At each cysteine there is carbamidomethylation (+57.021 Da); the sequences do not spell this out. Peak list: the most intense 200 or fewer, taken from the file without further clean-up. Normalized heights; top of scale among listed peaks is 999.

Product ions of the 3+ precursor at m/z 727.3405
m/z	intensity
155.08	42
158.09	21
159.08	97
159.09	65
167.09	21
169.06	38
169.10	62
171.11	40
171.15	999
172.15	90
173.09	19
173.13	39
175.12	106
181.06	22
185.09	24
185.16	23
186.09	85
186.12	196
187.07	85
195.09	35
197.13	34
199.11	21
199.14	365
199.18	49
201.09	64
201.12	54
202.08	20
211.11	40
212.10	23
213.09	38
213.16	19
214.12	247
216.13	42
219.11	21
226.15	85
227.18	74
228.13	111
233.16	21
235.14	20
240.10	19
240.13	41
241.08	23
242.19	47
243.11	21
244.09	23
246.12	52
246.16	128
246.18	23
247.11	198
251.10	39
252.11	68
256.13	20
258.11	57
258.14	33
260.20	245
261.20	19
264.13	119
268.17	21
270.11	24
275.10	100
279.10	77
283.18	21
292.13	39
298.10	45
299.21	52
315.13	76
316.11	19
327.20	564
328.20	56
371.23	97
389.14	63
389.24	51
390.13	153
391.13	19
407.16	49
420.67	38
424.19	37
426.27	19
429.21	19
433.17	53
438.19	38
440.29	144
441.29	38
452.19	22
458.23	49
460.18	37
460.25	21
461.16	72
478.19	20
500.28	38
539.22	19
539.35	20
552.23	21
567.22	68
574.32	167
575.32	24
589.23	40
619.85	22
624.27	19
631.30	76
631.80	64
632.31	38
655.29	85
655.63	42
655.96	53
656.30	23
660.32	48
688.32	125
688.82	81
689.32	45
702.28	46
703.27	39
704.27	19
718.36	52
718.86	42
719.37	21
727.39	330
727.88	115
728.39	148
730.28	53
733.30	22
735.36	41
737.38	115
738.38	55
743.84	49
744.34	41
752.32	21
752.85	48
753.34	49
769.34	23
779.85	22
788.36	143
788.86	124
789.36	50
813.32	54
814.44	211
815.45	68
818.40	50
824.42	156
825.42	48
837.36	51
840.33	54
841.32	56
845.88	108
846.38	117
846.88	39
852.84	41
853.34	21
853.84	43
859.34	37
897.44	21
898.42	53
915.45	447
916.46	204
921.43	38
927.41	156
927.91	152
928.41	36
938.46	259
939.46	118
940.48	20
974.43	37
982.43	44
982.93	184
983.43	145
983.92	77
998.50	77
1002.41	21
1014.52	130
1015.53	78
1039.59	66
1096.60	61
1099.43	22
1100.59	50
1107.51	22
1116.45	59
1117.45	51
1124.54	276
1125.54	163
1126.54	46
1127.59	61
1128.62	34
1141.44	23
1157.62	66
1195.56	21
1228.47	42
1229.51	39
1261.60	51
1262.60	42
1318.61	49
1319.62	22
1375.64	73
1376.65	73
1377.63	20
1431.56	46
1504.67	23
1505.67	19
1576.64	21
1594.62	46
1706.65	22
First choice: VVQYDAEGGHWNSYGQEIK [very strong, 99%]
Formula: C97H138N26O32
Theoretical neutral mass: 2178.9970 Da
Mass error: +1.2 ppm
Bonds covered: 15 of 18
From protein: Uncharacterized protein (PTTT1_LOCUS13834, A0A8J9S5W4)
Protein positions: 288-306
Taxon: Phaeodactylum tricornutum
Precursor neutral mass: 2179.000 Da
Order not fixed by the main ion series: G15-Q16, I18-K19
Explained peaks: int GQ-28 at 158.09 | int DA-28 at 159.08 | W immonium at 159.09 | int GH-28 at 167.09 | a2 at 171.15 | a2 iso1 at 172.15 | int AE-28 at 173.09 | int GQ at 186.09 | int DA at 187.07 | int GH at 195.09 | b2 at 199.14 | int AE at 201.09 | int NS at 202.08 | int VQ at 228.13 | int QE-18 at 240.10 | y2-18 at 242.19 | int EGG at 244.09 | int SY at 251.10 | int GGH at 252.11 | int QE at 258.11 | y2 at 260.20 | y2 iso1 at 261.20 | int QY-28 at 264.13 | int YD at 279.10 | int QY at 292.13 | int DAE-18 at 298.10 | a3 at 299.21 | int GQE at 315.13 | int DAE at 316.11 | b3 at 327.20 | b3 iso1 at 328.20 | y3-18 at 371.23 | y3 at 389.24 | int QYD at 407.16 | int QYDA at 478.19 | y4-17 at 500.28 | y5 at 574.32 | y5 iso1 at 575.32 | y10(2+) at 631.30 | y10(2+) iso1 at 631.80 | y10(2+) iso2 at 632.31 | y12(2+) at 688.32 | y12(2+) iso1 at 688.82 | y12(2+) iso2 at 689.32 | y6 at 737.38 | y6 iso1 at 738.38 | y13-18(2+) at 743.84 | y13-18(2+) iso1 at 744.34 | y13(2+) at 752.85 | y14-17(2+) at 779.85 | y14(2+) at 788.36 | y14(2+) iso1 at 788.86 | y14(2+) iso2 at 789.36 | y7 at 824.42 | y7 iso1 at 825.42 | y15-17(2+) at 837.36 | y15(2+) at 845.88 | y15(2+) iso1 at 846.38 | y15(2+) iso2 at 846.88 | y8-17 at 921.43 | y16(2+) at 927.41 | y8 at 938.46 | y8 iso1 at 939.46 | y17-18(2+) at 982.43 | y17-17(2+) at 982.93 | y17-17(2+) iso1 at 983.43 | y17-17(2+) iso2 at 983.92 | y9-17 at 1107.51 | y9 at 1124.54 | y9 iso1 at 1125.54 | y9 iso2 at 1126.54 | y10 at 1261.60 | y10 iso1 at 1262.60 | y11 at 1318.61 | y11 iso1 at 1319.62 | y12 at 1375.64 | y12 iso1 at 1376.65 | y13 at 1504.67 | y13 iso1 at 1505.67
Apparently also in the isolation window: NVLIVPGTAENAQK (2+), giving b2 at 214.12 | b4 at 440.29 | y4 at 460.25 | b5 at 539.35 | y8 at 818.40 | y9 at 915.45 | y10 at 1014.52

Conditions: Source organism: Phaeodactylum tricornutum. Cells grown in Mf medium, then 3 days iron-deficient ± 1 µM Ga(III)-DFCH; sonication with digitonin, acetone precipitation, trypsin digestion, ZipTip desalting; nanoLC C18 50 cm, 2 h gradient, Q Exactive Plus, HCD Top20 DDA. Recorded for this sample: material: cells. Enzyme: trypsin. Mass spectrometer: Q Exactive Plus.